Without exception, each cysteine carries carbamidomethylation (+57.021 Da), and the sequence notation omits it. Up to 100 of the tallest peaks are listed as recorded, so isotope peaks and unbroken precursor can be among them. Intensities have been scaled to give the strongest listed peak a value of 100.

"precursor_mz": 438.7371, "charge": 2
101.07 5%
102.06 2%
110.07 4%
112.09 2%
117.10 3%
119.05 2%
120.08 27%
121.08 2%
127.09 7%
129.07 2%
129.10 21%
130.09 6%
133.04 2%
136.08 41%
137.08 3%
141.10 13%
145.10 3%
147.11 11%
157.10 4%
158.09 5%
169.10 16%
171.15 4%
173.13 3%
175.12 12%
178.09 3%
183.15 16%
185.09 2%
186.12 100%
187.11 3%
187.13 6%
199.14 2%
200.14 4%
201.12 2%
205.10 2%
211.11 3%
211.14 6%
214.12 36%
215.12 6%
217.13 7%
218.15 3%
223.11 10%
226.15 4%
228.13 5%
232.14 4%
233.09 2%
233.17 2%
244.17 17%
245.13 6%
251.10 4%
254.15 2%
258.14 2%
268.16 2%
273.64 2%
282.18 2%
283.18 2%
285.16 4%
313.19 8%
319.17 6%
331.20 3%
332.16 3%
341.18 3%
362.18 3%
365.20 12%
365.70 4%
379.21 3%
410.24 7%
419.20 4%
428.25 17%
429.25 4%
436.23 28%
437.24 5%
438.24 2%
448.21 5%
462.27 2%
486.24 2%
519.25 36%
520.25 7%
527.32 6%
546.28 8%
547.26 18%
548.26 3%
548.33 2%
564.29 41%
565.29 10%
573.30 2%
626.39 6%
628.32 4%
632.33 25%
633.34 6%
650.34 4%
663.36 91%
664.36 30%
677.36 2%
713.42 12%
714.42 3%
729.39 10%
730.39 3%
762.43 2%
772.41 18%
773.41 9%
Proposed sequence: NVVQGFGR
Match confidence: 99%
PTMs: none
Calculated mass: 875.4613 Da
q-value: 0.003
Neutral mass: 875.460 Da
Order taken from the database: none
Ion assignments:
| m/z | ion |
|---|---|
| 101.07 | imm. Q |
| 112.09 | imm. R-NH3 |
| 120.08 | imm. F |
| 121.08 | imm. F M+1 |
| 158.09 | y1-NH3 |
| 171.15 | int(VV-CO) |
| 175.12 | y1 |
| 186.12 | a2 |
| 187.13 | a2 M+1 |
| 199.14 | int(VV) |
| 200.14 | int(VQ-CO) |
| 205.10 | int(GF) |
| 214.12 | b2 |
| 215.12 | y2-NH3 |
| 228.13 | int(VQ) |
| 232.14 | y2 |
| 285.16 | int(VQG) |
| 313.19 | b3 |
| 362.18 | y3-NH3 |
| 379.21 | y3 |
| 419.20 | y4-NH3 |
| 436.23 | y4 |
| 437.24 | y4 M+1 |
| 438.24 | y4 M+2 |
| 547.26 | y5-NH3 |
| 548.26 | y5-NH3 M+1 |
| 564.29 | y5 |
| 565.29 | y5 M+1 |
| 663.36 | y6 |
| 664.36 | y6 M+1 |
| 762.43 | y7 |

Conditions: Sample source (organism): Dreissena rostriformis bugensis. Conditions of this sample: material: digestive gland. Cleaved with trypsin. Source instrument: Q Exactive HF-X.